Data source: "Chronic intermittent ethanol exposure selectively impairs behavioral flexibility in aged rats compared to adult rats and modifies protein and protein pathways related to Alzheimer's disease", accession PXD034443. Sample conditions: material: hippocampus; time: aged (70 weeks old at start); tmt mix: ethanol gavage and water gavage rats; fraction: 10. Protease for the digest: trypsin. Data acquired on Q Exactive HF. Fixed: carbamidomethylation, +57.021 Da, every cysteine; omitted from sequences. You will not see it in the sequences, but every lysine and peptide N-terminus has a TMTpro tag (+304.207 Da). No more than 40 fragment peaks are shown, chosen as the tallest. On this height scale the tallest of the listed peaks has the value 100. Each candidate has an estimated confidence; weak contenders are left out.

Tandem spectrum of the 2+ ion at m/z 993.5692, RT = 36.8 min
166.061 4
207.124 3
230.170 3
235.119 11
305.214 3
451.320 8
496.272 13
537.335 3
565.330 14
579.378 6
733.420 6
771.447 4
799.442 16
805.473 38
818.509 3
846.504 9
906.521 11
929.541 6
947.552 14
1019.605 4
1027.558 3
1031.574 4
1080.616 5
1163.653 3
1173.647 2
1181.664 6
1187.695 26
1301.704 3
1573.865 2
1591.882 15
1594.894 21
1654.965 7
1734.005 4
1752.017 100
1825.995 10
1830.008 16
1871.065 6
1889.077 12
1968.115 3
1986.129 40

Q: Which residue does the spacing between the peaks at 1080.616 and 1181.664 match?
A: gap=101.048; residue=threonine (T); residue mass=101.048

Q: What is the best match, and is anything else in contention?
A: {"PHPYPALTPEQK": 0.99}

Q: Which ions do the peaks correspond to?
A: intact tag (305.214); y1 (451.320); y2 (579.378); a4 (771.447); b4 (799.442); y4 (805.473); y5 (906.521); y6 (1019.605); b7 (1080.616); b8-H2O (1163.653); b8 (1181.664); y8 (1187.695); precursor (1986.129)